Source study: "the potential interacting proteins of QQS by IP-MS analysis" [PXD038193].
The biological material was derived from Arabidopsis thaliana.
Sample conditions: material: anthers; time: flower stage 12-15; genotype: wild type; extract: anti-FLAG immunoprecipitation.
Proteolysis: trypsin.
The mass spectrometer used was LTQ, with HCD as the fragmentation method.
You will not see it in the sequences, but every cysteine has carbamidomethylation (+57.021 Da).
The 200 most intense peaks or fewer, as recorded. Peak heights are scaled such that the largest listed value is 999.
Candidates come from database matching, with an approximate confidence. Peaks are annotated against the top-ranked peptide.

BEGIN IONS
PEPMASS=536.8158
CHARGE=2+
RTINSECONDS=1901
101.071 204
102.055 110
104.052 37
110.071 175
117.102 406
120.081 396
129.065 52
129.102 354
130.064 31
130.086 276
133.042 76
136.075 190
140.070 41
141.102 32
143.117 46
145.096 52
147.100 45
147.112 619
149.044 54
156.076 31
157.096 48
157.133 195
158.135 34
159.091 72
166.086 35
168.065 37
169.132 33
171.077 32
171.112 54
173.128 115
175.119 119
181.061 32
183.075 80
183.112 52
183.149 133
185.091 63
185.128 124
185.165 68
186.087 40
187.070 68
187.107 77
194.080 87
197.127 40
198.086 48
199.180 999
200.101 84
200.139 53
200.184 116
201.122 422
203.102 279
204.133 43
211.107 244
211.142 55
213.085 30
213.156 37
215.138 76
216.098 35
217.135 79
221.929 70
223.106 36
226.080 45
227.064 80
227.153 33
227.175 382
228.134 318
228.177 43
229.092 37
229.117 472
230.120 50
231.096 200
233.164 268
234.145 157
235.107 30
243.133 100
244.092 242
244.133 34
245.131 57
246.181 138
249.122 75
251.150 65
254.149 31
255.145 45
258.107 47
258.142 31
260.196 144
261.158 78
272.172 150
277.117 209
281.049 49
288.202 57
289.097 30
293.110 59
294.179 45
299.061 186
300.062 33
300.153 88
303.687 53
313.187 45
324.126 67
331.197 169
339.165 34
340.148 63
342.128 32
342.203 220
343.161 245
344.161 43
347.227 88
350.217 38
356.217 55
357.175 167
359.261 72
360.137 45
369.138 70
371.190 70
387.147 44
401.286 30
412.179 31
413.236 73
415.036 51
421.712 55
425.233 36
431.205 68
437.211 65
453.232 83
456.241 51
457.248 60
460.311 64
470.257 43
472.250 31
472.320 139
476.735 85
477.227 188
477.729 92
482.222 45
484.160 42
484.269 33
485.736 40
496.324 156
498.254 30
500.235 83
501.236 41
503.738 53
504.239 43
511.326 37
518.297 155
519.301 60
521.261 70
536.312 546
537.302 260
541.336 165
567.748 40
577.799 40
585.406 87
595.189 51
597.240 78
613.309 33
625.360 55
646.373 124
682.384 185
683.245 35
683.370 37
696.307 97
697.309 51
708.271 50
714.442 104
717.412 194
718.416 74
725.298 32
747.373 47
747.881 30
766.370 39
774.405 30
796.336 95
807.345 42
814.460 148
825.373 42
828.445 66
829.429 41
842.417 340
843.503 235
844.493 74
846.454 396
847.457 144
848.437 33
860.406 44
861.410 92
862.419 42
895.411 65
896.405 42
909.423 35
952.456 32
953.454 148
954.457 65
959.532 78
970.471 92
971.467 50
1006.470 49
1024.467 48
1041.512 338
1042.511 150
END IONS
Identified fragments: 147.112 y1 +K | 234.145 y2 +S | 347.227 y3 +I | 460.311 y4 +L | 646.373 y6 +GE | 717.412 y7 +A | 846.454 y8 +E | 959.532 y9 +L | 227.175 b2 +LL | 356.217 b3 +E | 484.269 b5 +AG | 129.102 y1-H2O | 130.086 y1-NH3 | 828.445 y8-H2O | 829.429 y8-NH3 | 199.180 a2 | 258.107 internal EAG | 300.153 internal GEL | 371.190 internal LEAG | 387.147 internal EAGE | 413.236 internal GELI | 102.055 imm E | 200.184 a2 M+1 | 228.177 b2 M+1 | 718.416 y7 M+1 | 847.457 y8 M+1
Suggested sequence: LLEAGELISK - confident, 99%
PTMs: none
Molecular formula: C48H85N11O16
Calculated mass: 1071.6176 Da
Error: -0.5 ppm
Share of listed intensity explained: 23%
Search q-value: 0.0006
Cleavage: one end was not made by the enzyme
Residues whose order the peaks leave open: none